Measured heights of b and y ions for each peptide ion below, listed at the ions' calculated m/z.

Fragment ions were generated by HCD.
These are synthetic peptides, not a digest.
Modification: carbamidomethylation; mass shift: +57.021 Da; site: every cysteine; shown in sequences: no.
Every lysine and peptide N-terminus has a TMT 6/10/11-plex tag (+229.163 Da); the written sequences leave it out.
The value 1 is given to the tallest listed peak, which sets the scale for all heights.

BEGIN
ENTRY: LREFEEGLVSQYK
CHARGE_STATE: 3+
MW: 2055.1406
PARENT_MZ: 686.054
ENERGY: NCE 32
m/z (Th), Relative intensity, ion
376.28, 0.39, y1
377.72, 0.06, y4++
452.76, 0.11, b5++
517.28, 0.22, b6++
539.34, 0.72, y2
545.79, 0.33, b7++
602.33, 0.89, b8++
651.87, 0.83, b9++
667.40, 0.28, y3
695.38, 0.28, b10++
754.43, 1.00, y4
759.41, 0.22, b11++
840.94, 0.06, b12++
853.50, 0.22, y5
1023.60, 0.06, y7
1090.57, 0.11, b7
1203.66, 0.17, b8
1302.73, 0.11, b9
END

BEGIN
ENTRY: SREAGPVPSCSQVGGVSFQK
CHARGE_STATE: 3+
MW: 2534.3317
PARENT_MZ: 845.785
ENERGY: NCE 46
m/z (Th), Relative intensity, ion
237.16, 0.09, b2++
301.68, 0.05, b3++
317.20, 0.11, b1
337.20, 0.07, b4++
365.71, 0.29, b5++
376.28, 1.00, y1
414.23, 0.82, b6++
463.77, 0.36, b7++
473.30, 0.18, b2
504.33, 0.62, y2
512.29, 0.17, b8++
555.81, 0.19, b9++
602.35, 0.14, b3
635.82, 0.13, b10++
651.40, 0.31, y3
673.38, 0.12, b4
679.34, 0.05, b11++
713.37, 0.74, y11++
730.40, 0.28, b5
738.43, 0.47, y4
827.46, 0.26, b6
837.50, 0.07, y5
894.52, 0.09, y6
926.53, 0.40, b7
951.55, 0.28, y7
1050.61, 0.08, y8
1110.61, 0.05, b9
END

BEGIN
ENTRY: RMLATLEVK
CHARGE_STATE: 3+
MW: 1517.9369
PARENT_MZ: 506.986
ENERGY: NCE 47
m/z (Th), Relative intensity, ion
193.64, 0.30, b1++
259.16, 0.14, b2++
302.70, 0.02, y3++
315.70, 0.10, b3++
351.22, 0.12, b4++
376.28, 1.00, y1
386.27, 0.17, b1
401.74, 0.18, b5++
445.28, 0.02, y6++
458.29, 0.11, b6++
475.34, 0.47, y2
517.31, 0.05, b2
522.81, 0.11, b7++
604.39, 0.32, y3
630.40, 0.09, b3
701.43, 0.10, b4
717.47, 0.09, y4
802.48, 0.11, b5
818.52, 0.04, y5
889.56, 0.02, y6
915.56, 0.04, b6
1044.61, 0.07, b7
END

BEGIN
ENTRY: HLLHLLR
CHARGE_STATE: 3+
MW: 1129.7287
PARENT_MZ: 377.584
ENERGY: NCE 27
m/z (Th), Relative intensity, ion
175.12, 0.33, y1
184.12, 0.07, b1++
240.66, 0.11, b2++
269.68, 1.00, y4++
288.20, 0.26, y2
297.20, 0.03, b3++
326.22, 0.10, y5++
365.73, 0.23, b4++
367.23, 0.90, b1
382.76, 0.03, y6++
401.29, 0.76, y3
422.27, 0.04, b5++
480.31, 0.93, b2
538.35, 0.85, y4
593.40, 0.57, b3
651.43, 0.12, y5
764.51, 0.03, y6
END

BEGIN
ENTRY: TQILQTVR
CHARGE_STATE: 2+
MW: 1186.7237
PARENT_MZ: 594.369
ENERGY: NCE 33
m/z (Th), Relative intensity, ion
175.12, 0.51, y1
274.19, 0.10, y2
331.22, 0.22, b1
365.23, 0.10, y6++
375.24, 0.06, y3
459.28, 0.10, b2
572.36, 1.00, b3
616.38, 0.08, y5
685.44, 0.31, b4
729.46, 0.09, y6
813.50, 0.29, b5
857.52, 0.24, y7
914.55, 0.23, b6
1013.62, 0.21, b7
END

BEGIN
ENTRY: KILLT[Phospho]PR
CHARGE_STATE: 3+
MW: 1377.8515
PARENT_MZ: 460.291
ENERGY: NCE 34
m/z (Th), Relative intensity, ion
175.12, 0.20, y1
272.17, 1.00, y2
294.22, 0.06, b1++
350.76, 0.11, b2++
407.30, 0.25, b3++
463.84, 0.13, b4++
813.60, 0.01, b3
END

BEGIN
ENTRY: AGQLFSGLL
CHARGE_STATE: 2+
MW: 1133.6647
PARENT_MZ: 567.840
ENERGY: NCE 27
m/z (Th), Relative intensity, ion
132.10, 0.08, y1
245.19, 0.11, y2
302.21, 0.03, y3
389.24, 0.04, y4
486.29, 0.12, b3
536.31, 0.02, y5
599.37, 0.41, b4
746.44, 0.21, b5
833.47, 0.17, b6
834.47, 0.08, y8
890.49, 1.00, b7
1003.58, 0.12, b8
END

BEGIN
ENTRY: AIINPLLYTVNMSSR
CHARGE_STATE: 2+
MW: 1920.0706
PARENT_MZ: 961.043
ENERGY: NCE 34
m/z (Th), Relative intensity, ion
175.12, 0.12, y1
301.21, 1.00, b1
414.29, 0.98, b2
480.22, 0.04, y4
527.38, 0.70, b3
594.27, 0.06, y5
641.42, 0.83, b4
738.47, 0.04, b5
794.38, 0.07, y7
851.56, 0.20, b6
957.45, 0.19, y8
964.64, 0.23, b7
1070.53, 0.20, y9
1127.70, 0.08, b8
1183.61, 0.05, y10
1280.67, 0.81, y11
1394.71, 0.52, y12
1507.79, 0.39, y13
1620.88, 0.15, y14
END

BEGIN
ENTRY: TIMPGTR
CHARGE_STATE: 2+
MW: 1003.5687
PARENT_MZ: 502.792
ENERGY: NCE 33
m/z (Th), Relative intensity, ion
175.12, 0.83, y1
276.17, 0.05, y2
331.22, 0.34, b1
430.24, 0.29, y4
444.30, 0.56, b2
561.28, 0.14, y5
575.34, 1.00, b3
672.40, 0.02, b4
674.37, 0.20, y6
729.42, 0.22, b5
830.46, 0.17, b6
END

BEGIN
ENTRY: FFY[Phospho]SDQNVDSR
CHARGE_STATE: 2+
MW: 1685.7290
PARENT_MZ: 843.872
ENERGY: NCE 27
m/z (Th), Relative intensity, ion
175.12, 0.06, y1
262.15, 1.00, y2
377.18, 0.08, y3
377.24, 0.17, b1
476.25, 0.03, y4
524.31, 0.06, b2
590.29, 0.04, y5
718.35, 0.33, y6
767.34, 0.05, b3
854.37, 0.02, b4
920.41, 0.02, y8
969.40, 0.30, b5
1097.45, 0.03, b6
1163.44, 0.02, y9
1211.50, 0.03, b7
1310.50, 0.09, y10
1425.59, 0.24, b9
END

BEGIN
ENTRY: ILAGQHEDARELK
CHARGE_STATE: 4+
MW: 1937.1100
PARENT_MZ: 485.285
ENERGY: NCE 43
m/z (Th), Relative intensity, ion
343.25, 0.75, b1
376.28, 0.62, y1
409.56, 0.08, y8+++
423.27, 1.00, y5++
425.26, 0.04, b6++
456.34, 0.70, b2
489.36, 0.19, y2
489.78, 0.03, b7++
527.38, 0.38, b3
545.31, 0.34, y7++
547.30, 0.09, b8++
582.81, 0.03, b9++
584.40, 0.36, b4
613.84, 0.22, y8++
618.40, 0.15, y3
712.46, 0.18, b5
END

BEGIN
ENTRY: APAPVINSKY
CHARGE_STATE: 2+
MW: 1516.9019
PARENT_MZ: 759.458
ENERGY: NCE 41
m/z (Th), Relative intensity, ion
182.08, 0.06, y1
301.21, 1.00, b1
398.26, 0.23, b2
469.30, 0.47, b3
539.34, 0.26, y2
626.37, 0.42, y3
665.42, 0.25, b5
740.41, 0.63, y4
778.50, 0.07, b6
853.50, 0.50, y5
892.55, 0.09, b7
952.57, 0.17, y6
1049.62, 0.51, y7
1120.66, 0.11, y8
1217.71, 0.26, y9
END

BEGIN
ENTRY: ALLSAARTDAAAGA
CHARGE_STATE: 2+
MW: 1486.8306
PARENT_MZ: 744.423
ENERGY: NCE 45
m/z (Th), Relative intensity, ion
147.08, 0.17, y2
218.11, 0.05, y3
301.21, 1.00, b1
414.29, 0.55, b2
456.80, 0.05, b7++
507.32, 0.02, b8++
527.38, 0.38, b3
564.83, 0.28, b9++
600.35, 0.04, b10++
614.41, 0.42, b4
635.87, 0.02, b11++
685.44, 0.38, b5
732.36, 0.03, y8
756.48, 0.20, b6
803.40, 0.04, y9
874.44, 0.03, y10
961.47, 0.08, y11
1074.55, 0.06, y12
1128.66, 0.02, b9
1187.64, 0.06, y13
END